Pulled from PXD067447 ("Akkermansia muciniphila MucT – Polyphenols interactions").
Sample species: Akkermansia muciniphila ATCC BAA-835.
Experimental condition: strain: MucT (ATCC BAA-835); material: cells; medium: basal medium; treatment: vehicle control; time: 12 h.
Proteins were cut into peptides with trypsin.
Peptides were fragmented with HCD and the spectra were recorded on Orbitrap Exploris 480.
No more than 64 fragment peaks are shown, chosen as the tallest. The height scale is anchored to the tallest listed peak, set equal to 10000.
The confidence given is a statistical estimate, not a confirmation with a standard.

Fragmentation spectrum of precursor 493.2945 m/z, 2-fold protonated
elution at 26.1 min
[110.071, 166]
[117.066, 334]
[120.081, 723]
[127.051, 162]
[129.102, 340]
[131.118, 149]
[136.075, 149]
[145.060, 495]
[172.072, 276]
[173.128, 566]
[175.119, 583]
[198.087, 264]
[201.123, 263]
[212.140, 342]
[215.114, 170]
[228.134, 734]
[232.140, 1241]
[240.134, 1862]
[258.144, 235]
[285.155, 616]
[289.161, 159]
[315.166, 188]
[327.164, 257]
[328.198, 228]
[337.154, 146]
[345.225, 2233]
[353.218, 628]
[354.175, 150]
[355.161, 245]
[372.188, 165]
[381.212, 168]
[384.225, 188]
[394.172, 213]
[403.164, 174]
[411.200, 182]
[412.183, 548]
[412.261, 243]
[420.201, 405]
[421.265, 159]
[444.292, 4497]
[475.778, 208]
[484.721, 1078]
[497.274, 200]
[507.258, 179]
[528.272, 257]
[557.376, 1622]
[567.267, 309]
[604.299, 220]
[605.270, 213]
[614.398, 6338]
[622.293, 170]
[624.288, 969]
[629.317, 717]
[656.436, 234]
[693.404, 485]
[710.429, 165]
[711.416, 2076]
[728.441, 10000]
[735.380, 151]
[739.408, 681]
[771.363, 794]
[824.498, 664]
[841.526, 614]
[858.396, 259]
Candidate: GSINGLVLGR (prob. 99%)
PTMs: none
Elemental formula: C42H76N14O13
Precursor mass error: +2.9 ppm
Matched intensity: 76%
Bonds covered: 8 of 9
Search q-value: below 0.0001
Order taken from the database: G1-S2
Fragment assignments: 728.441 [y(7)], 614.398 [y(6)], 444.292 [y(4)], 345.225 [y(3)], 711.416 [y(7)-NH3], 240.134 [b(3)-H2O], 557.376 [y(5)], 232.140 [y(2)], 228.134 [internal-IN], 824.498 [y(8)-NH3], 285.155 [internal-ING], 841.526 [y(8)], 175.119 [y(1)], 173.128 [internal-SI-CO], 412.183 [b(5)-NH3], 145.060 [b(2)], 117.066 [a(2)], 172.072 [internal-NG], 201.123 [internal-SI], 355.161 [b(4)-NH3], 258.144 [b(3)], 328.198 [y(3)-NH3], 315.166 [internal-SIN], 384.225 [internal-NGLV], 411.200 [b(5)-H2O], 215.114 [y(2)-NH3], 372.188 [b(4)], 127.051 [b(2)-H2O], 421.265 [y(8)(2+)], 354.175 [b(4)-H2O]
Looks chimeric with: QSFGFMNR [z=2] - 289.161 [y(2)], 420.201 [y(3)], 567.267 [y(4)], 624.288 [y(5)], 771.363 [y(6)], 858.396 [y(7)]